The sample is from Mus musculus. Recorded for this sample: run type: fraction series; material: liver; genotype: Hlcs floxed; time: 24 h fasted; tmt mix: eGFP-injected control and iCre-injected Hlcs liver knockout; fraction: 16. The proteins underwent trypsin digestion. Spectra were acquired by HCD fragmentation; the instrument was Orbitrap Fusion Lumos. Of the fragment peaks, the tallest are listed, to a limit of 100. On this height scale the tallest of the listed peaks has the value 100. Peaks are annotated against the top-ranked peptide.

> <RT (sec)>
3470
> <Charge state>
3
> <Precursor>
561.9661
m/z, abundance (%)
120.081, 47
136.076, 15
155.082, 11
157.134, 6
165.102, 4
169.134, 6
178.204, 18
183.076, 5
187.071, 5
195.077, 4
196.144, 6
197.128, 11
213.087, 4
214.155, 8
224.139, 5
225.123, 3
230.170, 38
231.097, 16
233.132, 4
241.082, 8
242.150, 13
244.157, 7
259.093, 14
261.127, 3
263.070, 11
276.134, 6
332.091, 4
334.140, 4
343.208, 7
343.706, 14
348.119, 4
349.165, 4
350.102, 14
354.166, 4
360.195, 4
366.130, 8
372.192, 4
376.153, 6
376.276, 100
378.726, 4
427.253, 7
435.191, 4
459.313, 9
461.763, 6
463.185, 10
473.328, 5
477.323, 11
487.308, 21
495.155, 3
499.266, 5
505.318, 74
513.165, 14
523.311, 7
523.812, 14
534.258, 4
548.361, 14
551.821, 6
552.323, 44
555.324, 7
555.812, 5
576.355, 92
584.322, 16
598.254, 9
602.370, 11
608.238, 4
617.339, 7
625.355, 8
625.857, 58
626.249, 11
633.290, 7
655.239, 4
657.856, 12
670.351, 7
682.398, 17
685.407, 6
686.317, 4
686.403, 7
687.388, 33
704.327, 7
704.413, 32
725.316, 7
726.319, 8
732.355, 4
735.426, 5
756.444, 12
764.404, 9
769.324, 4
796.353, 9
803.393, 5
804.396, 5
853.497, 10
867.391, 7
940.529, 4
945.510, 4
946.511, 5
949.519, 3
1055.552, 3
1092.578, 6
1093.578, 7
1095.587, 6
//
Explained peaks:
  376.28 y1
  505.32 y2
  576.36 y3
  704.41 y4
  366.13 b3
  513.17 b4
  626.25 b5
  725.32 b6
  796.35 b7
  867.39 b8
  487.31 y2-H2O
  244.16 y2-H2O++
  686.40 y4-H2O
  687.39 y4-NH3
  343.71 y4-H2O++
  348.12 b3-H2O
  495.16 b4-H2O
  608.24 b5-H2O
  732.36 b7-CH4SO
  803.39 b8-CH4SO
  598.25 a5
  242.15 internal VAA
  332.09 internal SDM[Oxidation]-H2O
  350.10 internal SDM[Oxidation]
  360.20 internal M[Oxidation]IV
  376.15 internal DM[Oxidation]I
  463.19 internal SDM[Oxidation]I
  136.08 immonium Y
  230.17 intact tag
  804.40 b8-CH4SO 13C
Putative IDs: {"YSDM[Oxidation]IVAAIQAEK[TMT6plex]": "99%"}
Modifications: oxidation on M4 and a TMT 6/10/11-plex tag on K13; Chemical formula: C71[13C]4H123N16[15N]O24S; Calculated mass: 1682.8752 Da; Precursor mass error: +0.7 ppm; Matched intensity: 48%; Cleavages seen: 10 of 12; Neutral mass: 1682.876 Da; Stretches of unproven order: Y1-D3